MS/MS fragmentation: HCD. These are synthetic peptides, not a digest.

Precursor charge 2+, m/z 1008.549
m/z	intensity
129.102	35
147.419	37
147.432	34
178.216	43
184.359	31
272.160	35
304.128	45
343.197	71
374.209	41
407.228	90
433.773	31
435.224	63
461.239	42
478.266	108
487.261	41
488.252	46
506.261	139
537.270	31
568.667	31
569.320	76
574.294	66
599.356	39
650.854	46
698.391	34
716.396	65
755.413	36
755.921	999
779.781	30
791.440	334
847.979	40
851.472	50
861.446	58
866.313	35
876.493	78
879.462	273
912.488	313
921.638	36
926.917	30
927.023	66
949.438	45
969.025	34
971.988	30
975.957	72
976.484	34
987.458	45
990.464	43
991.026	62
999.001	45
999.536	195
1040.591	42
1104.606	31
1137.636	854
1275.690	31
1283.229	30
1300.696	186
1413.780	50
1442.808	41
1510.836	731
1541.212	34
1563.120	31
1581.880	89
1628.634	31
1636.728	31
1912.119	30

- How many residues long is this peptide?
  Length: 19 residues.

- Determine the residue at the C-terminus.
  That is arginine (R).

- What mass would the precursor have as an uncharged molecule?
  The value is 2015.083 Da, the product of (m/z − 1.00728) and 2.

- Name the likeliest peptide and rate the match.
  {"YTGLAPLYPKPQISPASGR": "firm, 99%"}

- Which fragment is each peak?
  487.261 [y(5)] | 574.294 [y(6)] | 912.488 [y(9)] | 1040.591 [y(10)] | 1137.636 [y(11)] | 569.320 [y(11)^2] | 1300.696 [y(12)] | 650.854 [y(12)^2] | 1413.780 [y(13)] | 1510.836 [y(14)] | 755.921 [y(14)^2] | 1581.880 [y(15)] | 791.440 [y(15)^2] | 847.979 [y(16)^2] | 876.493 [y(17)^2] | 927.023 [y(18)^2] | 435.224 [b(4)] | 506.261 [b(5)] | 716.396 [b(7)] | 879.462 [b(8)] | 1104.606 [b(10)] | 1442.808 [b(13)] | 304.128 [b(3)-18] | 488.252 [b(5)-18] | 698.391 [b(7)-18] | 861.446 [b(8)-18] | 407.228 [a(4)] | 478.266 [a(5)] | 999.536 [precursor-18^2] | 272.160 [int. TGL] | 343.197 [int. TGLA] | 374.209 [int. PLY] | 599.356 [int. PLYPK]

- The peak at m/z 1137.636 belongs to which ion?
  m/z 1137.636 is assigned as y(11), that is, the last 11 residues (PKPQISPASGR), charge 1+.

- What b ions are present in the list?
  b4, b5, b7, b8, b10 and b13.

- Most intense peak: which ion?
  m/z 755.921: y(14)^2, the last 14 residues (PLYPKPQISPASGR), charge 2+.

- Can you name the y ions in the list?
  y5, y6, y9, y10, y11, y12, y13, y14, y15, y16, y17 and y18.